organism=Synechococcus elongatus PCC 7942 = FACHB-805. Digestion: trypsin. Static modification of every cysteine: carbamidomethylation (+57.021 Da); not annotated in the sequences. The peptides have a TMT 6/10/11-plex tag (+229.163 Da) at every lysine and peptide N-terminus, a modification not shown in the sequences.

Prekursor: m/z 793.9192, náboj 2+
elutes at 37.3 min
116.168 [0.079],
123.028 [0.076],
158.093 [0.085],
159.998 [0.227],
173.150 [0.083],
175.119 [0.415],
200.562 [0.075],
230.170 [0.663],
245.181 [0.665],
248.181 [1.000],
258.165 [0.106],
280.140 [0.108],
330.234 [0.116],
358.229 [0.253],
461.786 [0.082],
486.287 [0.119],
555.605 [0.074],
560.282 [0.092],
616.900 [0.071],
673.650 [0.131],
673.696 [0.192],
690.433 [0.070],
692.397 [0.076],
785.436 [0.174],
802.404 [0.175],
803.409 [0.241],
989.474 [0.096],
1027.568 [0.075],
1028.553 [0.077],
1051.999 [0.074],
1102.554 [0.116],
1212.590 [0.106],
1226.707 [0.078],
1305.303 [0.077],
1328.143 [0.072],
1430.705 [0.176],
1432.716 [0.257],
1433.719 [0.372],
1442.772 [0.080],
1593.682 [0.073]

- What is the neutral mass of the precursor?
  Neutral mass = 2 × (m/z − 1.00728) = 1585.824 Da.

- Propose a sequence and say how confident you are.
    QQIADLEQQER, 99%

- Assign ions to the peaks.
  175.119: y1 +R
560.282: y4 +QQE
802.404: y6 +LE
358.229: b1 +Q
486.287: b2 +Q
785.436: b5 +IAD
1027.568: b7 +LE
158.093: y1-NH3
1212.590: y10-NH3
330.234: a1
230.170: intact tag